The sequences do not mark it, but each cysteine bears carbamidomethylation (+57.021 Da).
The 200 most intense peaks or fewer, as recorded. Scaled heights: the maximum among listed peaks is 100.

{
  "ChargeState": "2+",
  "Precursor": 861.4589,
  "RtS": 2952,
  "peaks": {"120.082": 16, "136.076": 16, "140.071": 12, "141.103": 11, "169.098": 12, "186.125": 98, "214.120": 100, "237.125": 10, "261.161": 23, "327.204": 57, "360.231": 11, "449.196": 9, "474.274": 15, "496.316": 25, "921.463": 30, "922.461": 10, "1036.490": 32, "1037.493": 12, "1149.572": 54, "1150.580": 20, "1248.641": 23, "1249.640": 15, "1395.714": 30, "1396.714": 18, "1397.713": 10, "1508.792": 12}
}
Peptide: NVIFVIDQSGSMAGRK (strong)
PTMs: none
Chemical formula: C74H124N22O23S
Theoretical neutral mass: 1720.8930 Da
Mass error: +5.9 ppm
Bond coverage: 6 of 15
Taxon: Equus caballus
Precursor neutral mass: 1720.903 Da
Peak identities:
120.08,Imm-F
186.13,a2
214.12,b2
261.16,IF internal
327.20,b3
360.23,VIF internal
474.27,b4
921.46,y9
922.46,y9 iso1
1036.49,y10
1037.49,y10 iso1
1149.57,y11
1150.58,y11 iso1
1248.64,y12
1249.64,y12 iso1
1395.71,y13
1396.71,y13 iso1
1397.71,y13 iso2
1508.79,y14

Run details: organism=Equus caballus. Sample details: material: synovial fluid; extract: ProteoMiner depleted. Protease used: trypsin. For these measurements the instrument was Q Exactive.